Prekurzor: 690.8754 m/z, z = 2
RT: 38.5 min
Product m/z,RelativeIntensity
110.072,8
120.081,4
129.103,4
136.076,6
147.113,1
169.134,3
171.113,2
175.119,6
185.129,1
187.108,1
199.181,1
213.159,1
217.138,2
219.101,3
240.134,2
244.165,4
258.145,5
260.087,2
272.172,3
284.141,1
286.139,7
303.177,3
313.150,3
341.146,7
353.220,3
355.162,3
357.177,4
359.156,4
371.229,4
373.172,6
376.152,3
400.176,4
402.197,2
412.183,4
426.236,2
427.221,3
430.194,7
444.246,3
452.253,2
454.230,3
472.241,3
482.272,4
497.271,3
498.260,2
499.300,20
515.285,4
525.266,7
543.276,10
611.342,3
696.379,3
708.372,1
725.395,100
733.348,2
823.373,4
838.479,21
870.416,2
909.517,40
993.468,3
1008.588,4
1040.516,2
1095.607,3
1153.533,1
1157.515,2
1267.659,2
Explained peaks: 175.119 is y1 +R, 499.300 is y4 +PNL, 725.395 is y6 +PE, 838.479 is y7 +I, 909.517 is y8 +A, 1008.588 is y9 +V, 1095.607 is y10 +S, 1267.659 is y12 +GD, 171.113 is b2 +IG, 286.139 is b3 +D, 373.172 is b4 +S, 472.241 is b5 +V, 543.276 is b6 +A, 482.272 is y4-17, 708.372 is y6-17, 355.162 is b4-18, 454.230 is b5-18, 525.266 is b6-18, 258.145 is a3, 444.246 is a5, 515.285 is a6, 185.129 is internal AI, 187.108 is internal SV, 260.087 is internal GDS, 341.146 is internal EPN, 359.156 is internal GDSV, 371.229 is internal SVAI
Ranking: {"IGDSVAIPEPNLR": 0.99}
PTMs: none
Theoretical neutral mass: 1379.7409 Da
Error: -3.4 ppm
Protein's organism: Homo sapiens

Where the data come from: Origin (species): Homo sapiens. Frag. method: HCD.